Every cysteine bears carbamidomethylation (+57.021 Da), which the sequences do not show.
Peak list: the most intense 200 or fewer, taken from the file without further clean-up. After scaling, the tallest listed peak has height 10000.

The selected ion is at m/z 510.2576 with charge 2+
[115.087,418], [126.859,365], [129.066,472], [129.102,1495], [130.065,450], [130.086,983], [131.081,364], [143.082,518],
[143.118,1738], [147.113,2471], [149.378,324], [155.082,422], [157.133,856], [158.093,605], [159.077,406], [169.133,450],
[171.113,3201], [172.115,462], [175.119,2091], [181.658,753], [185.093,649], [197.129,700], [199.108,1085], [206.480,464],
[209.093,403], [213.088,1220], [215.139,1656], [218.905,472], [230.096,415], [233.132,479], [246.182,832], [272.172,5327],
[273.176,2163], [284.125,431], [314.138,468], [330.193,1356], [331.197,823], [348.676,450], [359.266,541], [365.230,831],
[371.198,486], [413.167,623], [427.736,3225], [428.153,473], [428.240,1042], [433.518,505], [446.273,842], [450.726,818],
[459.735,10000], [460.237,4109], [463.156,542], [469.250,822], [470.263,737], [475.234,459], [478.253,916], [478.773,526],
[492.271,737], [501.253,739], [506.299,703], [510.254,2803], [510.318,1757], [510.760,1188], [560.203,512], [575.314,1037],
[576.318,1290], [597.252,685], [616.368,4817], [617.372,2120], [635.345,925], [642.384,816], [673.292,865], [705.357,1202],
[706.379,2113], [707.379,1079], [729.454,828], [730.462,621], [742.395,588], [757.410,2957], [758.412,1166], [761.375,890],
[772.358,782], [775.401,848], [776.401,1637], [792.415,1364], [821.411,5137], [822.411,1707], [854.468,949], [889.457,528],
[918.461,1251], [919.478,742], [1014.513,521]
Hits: {"TPDAEM[Oxidation]IVK": 0.99}
PTMs: oxidation on M6
Error: +0.1 ppm
Intensity explained: 47%
Organism: Mycobacterium tuberculosis
Observed mass: 1018.501 Da
Peak annotations:
y1-H2O 129.102
y1-NH3 130.086
y1 147.113
a2 171.113
a2 13C 172.115
b2 199.108
y2 246.182
PDA internal 284.125
b3 314.138
y3 359.266
PDAE internal 413.167
y8-CH4SO++ 427.736
y8-CH4SO++ 13C 428.240
y8-H2O++ 450.726
y8++ 459.735
y8++ 13C 460.237
prec-H2O++ 501.253
y4 506.299
PDAEM[Oxidation] internal 560.203
b6-CH4SO 597.252
y5 635.345
y6-CH4SO 642.384
PDAEM[Oxidation]I internal 673.292
y6 706.379
y6 13C 707.379
y7-CH4SO 757.410
y7-CH4SO 13C 758.412
y7 821.411
y7 13C 822.411
y8-CH4SO 854.468
y8 918.461

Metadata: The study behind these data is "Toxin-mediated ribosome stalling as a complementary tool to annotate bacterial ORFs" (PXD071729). The specimen is from Mycobacterium tuberculosis H37Rv. Protease used: trypsin. The spectra were recorded on Orbitrap Eclipse.